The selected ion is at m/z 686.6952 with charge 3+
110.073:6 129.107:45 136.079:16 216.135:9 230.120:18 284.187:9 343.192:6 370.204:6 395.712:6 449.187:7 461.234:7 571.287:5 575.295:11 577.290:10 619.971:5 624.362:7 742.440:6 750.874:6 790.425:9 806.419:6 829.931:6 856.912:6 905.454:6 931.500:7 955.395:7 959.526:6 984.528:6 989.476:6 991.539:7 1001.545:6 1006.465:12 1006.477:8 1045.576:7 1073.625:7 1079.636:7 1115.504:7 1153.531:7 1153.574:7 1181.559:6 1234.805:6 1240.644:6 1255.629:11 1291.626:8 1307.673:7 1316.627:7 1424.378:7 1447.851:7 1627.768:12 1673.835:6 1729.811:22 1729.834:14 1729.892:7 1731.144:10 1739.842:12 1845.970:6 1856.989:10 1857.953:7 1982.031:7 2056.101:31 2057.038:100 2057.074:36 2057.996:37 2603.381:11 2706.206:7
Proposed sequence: SLKTQLAYFTDSKNTGRQ
Estimated confidence: very strong, 99%
Chemical formula: C89H144N26O30
Theoretical neutral mass: 2057.0542 Da
Precursor error: +4.7 ppm
Bond coverage: 9 of 17
Protein match: N-acetylglucosamine-1-phosphotransferase subunits alpha/beta (GNPTAB, Q3T906)
Taxon: Homo sapiens
Observed mass: 2057.064 Da
Order not shown by the fragments: S1-L2, T4-Q5, L6-A7, S12-K13, N14-Q18
Peak assignments:
343.192	y6-H2O²⁺
395.712	y7²⁺
575.295	y5
577.290	y10²⁺
742.440	b7
750.874	y13²⁺
790.425	y7
856.912	y15-NH3²⁺
905.454	y8
989.476	y9-NH3
1006.477	y9
1153.574	y10
1316.627	y11
1729.834	y15
1857.953	y16

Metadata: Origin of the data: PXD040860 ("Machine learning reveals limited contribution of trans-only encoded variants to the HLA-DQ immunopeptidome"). The sample material stems from Homo sapiens. Conditions of this sample: run type: fraction series; strain: IHW09084; material: HLA-homozygous B lymphoblastoid cells; medium: RPMI with 15% fetal bovine serum and sodium pyruvate; extract: HLA-DQ-bound peptides (SPVL3 antibody affinity eluate); fraction: RP-HPLC fraction 21. Proteolytic digestion was not part of the sample preparation. For these measurements the instrument was TripleTOF 5600.